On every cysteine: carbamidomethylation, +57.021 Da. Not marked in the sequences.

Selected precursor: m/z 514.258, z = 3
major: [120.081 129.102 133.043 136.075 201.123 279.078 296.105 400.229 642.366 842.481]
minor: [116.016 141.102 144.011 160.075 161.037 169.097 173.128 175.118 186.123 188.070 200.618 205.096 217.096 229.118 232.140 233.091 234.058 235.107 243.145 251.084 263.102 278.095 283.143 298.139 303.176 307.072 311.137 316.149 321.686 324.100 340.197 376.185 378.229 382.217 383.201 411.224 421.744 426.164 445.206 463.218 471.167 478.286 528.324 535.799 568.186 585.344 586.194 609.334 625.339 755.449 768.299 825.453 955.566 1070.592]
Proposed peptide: CYFDISIGGKPAGR [0.99]
Mods: only the fixed ones; Molecular formula: C68H105N19O20S; Share of listed intensity explained: 83%; Cleavages seen: 12 of 13; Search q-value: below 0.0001; Protein: Peptidyl-prolyl cis-trans isomerase (PHATRDRAFT_43152, B7FQT3); Location: 6-19; Protein's organism: Phaeodactylum tricornutum
Interpreted peaks: y1 = 175.118; y2 = 232.140; y3 = 303.176; y4 = 400.229; y4++ = 200.618; y5 = 528.324; y6 = 585.344; y7 = 642.366; y7++ = 321.686; y8 = 755.449; y8++ = 378.229; y9 = 842.481; y9++ = 421.744; y10 = 955.566; y10++ = 478.286; y11 = 1070.592; y11++ = 535.799; y12++ = 609.334; b2 = 324.100; b3 = 471.167; b4 = 586.194; y4-H2O = 382.217; y4-NH3 = 383.201; y7-NH3 = 625.339; y9-NH3 = 825.453; b4-H2O = 568.186; b6-H2O = 768.299; a1 = 133.043; a2 = 296.105; int. PA-CO = 141.102; int. PA = 169.097; int. IS-CO = 173.128; int. GK = 186.123; int. IS = 201.123; int. DI = 229.118; int. FD-CO = 235.107; int. GGK = 243.145; int. FD = 263.102; int. YF-CO = 283.143; int. DIS-H2O = 298.139; int. YF = 311.137; int. DIS = 316.149; int. GGKP = 340.197; int. FDI = 376.185; int. YFD = 426.164; int. FDIS = 463.218; imm F = 120.081; imm Y = 136.075

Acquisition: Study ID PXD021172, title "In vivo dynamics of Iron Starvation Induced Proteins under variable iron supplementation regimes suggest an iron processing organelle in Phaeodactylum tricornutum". organism=Phaeodactylum tricornutum. Sample conditions: material: cells. Proteins were digested with trypsin. Instrument | Q Exactive Plus.